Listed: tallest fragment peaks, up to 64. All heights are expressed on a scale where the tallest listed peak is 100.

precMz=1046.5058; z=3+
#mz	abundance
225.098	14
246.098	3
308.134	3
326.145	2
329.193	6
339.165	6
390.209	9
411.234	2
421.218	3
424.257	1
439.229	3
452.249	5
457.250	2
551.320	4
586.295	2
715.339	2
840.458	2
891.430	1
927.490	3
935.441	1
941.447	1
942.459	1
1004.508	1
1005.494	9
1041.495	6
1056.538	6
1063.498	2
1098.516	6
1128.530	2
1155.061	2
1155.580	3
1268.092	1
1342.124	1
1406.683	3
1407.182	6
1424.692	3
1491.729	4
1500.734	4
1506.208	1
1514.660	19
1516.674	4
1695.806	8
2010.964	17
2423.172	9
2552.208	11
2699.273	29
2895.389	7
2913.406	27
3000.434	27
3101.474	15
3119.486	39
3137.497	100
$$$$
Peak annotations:
| m/z | ion |
|---|---|
| 390.21 | y3 |
| 891.43 | y7 |
| 1004.51 | y8 |
| 1424.69 | y11 |
| 1695.81 | y13 |
| 941.45 | y15^2+ |
| 1005.49 | y16^2+ |
| 1098.52 | y18^2+ |
| 1155.06 | y19^2+ |
| 2423.17 | y20 |
| 2552.21 | y21 |
| 2699.27 | y22 |
| 1406.68 | y23^2+ |
| 2913.41 | y24 |
| 3000.43 | y25 |
| 1500.73 | y25^2+ |
| 225.10 | b2 |
| 326.15 | b3 |
| 439.23 | b4 |
| 586.30 | b5 |
| 715.34 | b6 |
| 942.46 | b8 |
| 1128.53 | b10 |
| 1268.09 | y21-NH3^2+ |
| 2895.39 | y24-H2O |
| 1491.73 | y25-H2O^2+ |
| 308.13 | b3-H2O |
| 421.22 | b4-H2O |
| 411.23 | a4 |
| 3137.50 | precursor |
| 1407.18 | y23^2+ iso1 |
Proposed peptides:
* HSTIFENLAN[Deamidated]KADRDQYELLC[Carbamidomethyl]LDNTR: secure
PTMs: deamidation on N10 and carbamidomethylation on C21
Matched intensity: 68%
Cleavages seen: 15 of 25
Protein match: Serotransferrin (TF, P02787)
Species: Homo sapiens
Measured neutral mass: 3136.496 Da

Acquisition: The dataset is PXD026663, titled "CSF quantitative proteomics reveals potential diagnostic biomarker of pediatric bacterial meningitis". Taxonomy: Homo sapiens. Conditions of this sample: material: cerebrospinal fluid. Digestion was done with trypsin. The measurements were made on Q Exactive. These are deconvoluted peaks, so an ion of higher charge, the precursor included, can appear at its 1+ m/z.